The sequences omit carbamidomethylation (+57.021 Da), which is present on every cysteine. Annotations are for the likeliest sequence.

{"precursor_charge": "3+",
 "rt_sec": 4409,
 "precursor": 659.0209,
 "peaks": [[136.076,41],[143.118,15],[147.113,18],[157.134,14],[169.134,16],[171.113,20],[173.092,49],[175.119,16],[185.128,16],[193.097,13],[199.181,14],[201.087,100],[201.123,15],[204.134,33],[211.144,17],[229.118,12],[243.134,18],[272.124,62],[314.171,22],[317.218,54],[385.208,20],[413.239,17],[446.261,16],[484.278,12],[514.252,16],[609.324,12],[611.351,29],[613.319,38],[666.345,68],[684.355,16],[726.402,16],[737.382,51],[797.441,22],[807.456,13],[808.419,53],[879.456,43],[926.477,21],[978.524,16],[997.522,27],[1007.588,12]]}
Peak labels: 201.087 b2, 666.345 y6, 272.124 b3, 317.218 y3, 808.419 y8, 737.382 y7, 173.092 a2, 879.456 y9, 136.076 imm Y, 613.319 b6, 204.134 y2, 997.522 b10, 314.171 internal EAL, 797.441 b8, 926.477 b9, 385.208 b4, 171.113 internal AV, 243.134 internal LE, 147.113 y1, 413.239 internal ALEV, 185.128 internal AL, 514.252 b5, 446.261 y4, 978.524 y10, 726.402 b7, 201.123 internal EV-CO, 143.118 internal AV-CO, 157.134 internal AL-CO, 609.324 y5, 229.118 internal EV
First choice: AEALEVIAEAVAAAGYELGK (prob. 99%)
Mods: none
Mass error: +5.0 ppm
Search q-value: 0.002
Protein match: Enolase (eno, B6EKL8)
Protein positions: 220-239
Organism: Aliivibrio salmonicida
Neutral mass: 1974.041 Da
Residues the ladder does not order: A1-E2

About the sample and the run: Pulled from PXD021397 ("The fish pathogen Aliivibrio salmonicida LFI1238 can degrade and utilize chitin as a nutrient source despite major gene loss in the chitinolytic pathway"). The sample analysed here came from Aliivibrio salmonicida LFI1238. Conditions of this sample: strain: LFI1238; medium: minimal medium with 1% beta-chitin as sole carbon source; time: mid-exponential phase. Digestion enzyme: trypsin. Peptides were fragmented with HCD and the spectra were recorded on Q Exactive.